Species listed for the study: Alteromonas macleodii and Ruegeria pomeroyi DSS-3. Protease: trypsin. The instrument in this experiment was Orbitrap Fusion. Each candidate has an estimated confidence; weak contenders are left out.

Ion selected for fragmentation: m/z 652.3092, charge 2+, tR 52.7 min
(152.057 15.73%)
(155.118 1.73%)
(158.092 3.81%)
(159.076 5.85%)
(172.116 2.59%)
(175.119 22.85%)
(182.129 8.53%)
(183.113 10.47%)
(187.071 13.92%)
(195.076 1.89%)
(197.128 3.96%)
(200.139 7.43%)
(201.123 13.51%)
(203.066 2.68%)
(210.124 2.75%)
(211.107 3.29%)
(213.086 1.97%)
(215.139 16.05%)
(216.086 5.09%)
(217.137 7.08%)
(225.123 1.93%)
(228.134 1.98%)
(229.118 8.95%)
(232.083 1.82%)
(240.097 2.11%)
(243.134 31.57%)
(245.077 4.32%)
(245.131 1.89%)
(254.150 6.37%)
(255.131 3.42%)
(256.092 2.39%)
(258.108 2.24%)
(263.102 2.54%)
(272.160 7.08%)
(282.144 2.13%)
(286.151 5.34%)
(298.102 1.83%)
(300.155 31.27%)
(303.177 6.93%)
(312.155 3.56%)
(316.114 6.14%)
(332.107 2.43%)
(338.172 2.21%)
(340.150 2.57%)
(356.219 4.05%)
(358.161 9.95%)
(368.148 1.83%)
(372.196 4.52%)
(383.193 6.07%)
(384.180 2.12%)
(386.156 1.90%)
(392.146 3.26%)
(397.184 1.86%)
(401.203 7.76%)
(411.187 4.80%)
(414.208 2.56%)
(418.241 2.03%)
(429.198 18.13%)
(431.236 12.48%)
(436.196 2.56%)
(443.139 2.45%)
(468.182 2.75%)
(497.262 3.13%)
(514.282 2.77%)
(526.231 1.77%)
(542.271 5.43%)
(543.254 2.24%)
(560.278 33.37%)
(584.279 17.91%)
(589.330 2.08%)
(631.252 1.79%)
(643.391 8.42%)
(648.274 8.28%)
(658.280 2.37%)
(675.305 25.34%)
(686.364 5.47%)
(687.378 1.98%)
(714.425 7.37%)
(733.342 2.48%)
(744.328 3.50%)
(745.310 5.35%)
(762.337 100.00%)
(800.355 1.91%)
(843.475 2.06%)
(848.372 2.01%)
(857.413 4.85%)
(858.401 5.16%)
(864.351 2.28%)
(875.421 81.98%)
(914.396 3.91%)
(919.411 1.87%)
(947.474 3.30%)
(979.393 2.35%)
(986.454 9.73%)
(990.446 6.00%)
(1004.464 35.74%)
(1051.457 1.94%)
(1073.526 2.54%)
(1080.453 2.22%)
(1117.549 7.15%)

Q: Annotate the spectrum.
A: 175.119 = y1 +R, 303.177 = y2 +Q, 431.236 = y3 +Q, 560.278 = y4 +E, 675.305 = y5 +D, 762.337 = y6 +S, 875.421 = y7 +L, 1004.464 = y8 +E, 1117.549 = y9 +L, 187.071 = b2 +AD, 300.155 = b3 +L, 429.198 = b4 +E, 158.092 = y1-NH3, 286.151 = y2-NH3, 414.208 = y3-NH3, 542.271 = y4-H2O, 543.254 = y4-NH3, 658.280 = y5-NH3, 745.310 = y6-NH3, 857.413 = y7-H2O, 858.401 = y7-NH3, 986.454 = y8-H2O, 282.144 = b3-H2O, 411.187 = b4-H2O, 159.076 = a2, 272.160 = a3, 401.203 = a4, 183.113 = internal LS-H2O, 201.123 = internal LS, 203.066 = internal SD, 215.139 = internal LE-CO, 225.123 = internal LE-H2O, 229.118 = internal DL, 240.097 = internal EQ-H2O, 243.134 = internal LE, 245.077 = internal DE, 258.108 = internal EQ, 332.107 = internal SDE, 340.150 = internal DLE-H2O, 356.219 = internal LEL, 358.161 = internal DLE

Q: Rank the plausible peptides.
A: {"ADLELSDEQQR": 0.99}

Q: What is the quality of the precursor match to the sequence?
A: The calculated m/z equals 652.3099; accordingly, the error equals -1.0 ppm.

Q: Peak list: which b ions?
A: b2, b3 and b4.